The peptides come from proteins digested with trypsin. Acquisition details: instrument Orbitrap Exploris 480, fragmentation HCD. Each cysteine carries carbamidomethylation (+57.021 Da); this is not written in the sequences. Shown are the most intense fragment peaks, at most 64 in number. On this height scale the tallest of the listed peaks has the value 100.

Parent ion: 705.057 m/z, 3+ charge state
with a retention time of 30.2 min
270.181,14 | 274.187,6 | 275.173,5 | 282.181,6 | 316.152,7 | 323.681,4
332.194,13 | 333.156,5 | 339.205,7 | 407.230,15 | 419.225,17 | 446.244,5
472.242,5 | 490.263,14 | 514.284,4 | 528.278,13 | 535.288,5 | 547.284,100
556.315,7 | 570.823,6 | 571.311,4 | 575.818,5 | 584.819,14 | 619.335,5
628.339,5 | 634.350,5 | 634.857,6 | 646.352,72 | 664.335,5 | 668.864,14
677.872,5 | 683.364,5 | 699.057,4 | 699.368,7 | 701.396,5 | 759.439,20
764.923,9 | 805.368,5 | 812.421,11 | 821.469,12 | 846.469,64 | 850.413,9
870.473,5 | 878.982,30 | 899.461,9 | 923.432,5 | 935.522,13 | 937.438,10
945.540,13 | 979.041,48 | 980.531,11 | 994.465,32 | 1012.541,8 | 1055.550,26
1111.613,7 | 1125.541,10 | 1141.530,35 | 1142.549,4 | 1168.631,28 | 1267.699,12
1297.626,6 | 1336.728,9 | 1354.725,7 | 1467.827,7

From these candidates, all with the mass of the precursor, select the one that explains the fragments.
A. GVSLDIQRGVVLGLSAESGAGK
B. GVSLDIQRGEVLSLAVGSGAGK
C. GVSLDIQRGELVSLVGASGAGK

Best fit: C

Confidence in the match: near certain, 99%
Labelled peaks: 275.173 is y3, 316.152 is int SLD, 323.681 is y8++, 332.194 is y4, 339.205 is b4-H2O, 419.225 is y5, 472.242 is b5, 490.263 is y6, 528.278 is b10++, 547.284 is y7, 575.818 is b11-H2O++, 584.819 is b11++, 628.339 is y8-H2O, 634.350 is b12++, 634.857 is b12++ isotope, 646.352 is y8, 668.864 is b13-H2O++, 677.872 is b13++, 699.057 is p-H2O+++, 759.439 is y9, 764.923 is y16++, 821.469 is y17++, 846.469 is y10, 870.473 is y18-NH3++, 878.982 is y18++, 935.522 is y19++, 945.540 is y11, 979.041 is y20++, 1055.550 is b10, 1168.631 is b11, 1267.699 is b12, 1336.728 is b13-H2O, 1354.725 is b13, 1467.827 is b14
Another precursor seems to contribute: LGVFGSWEQPYK/2 at m/z 705.86, with 270.181 is b3, 407.230 is y3, 535.288 is y4, 664.335 is y5, 850.413 is y6, 937.438 is y7, 994.465 is y8, 1141.530 is y9, 1297.626 is y11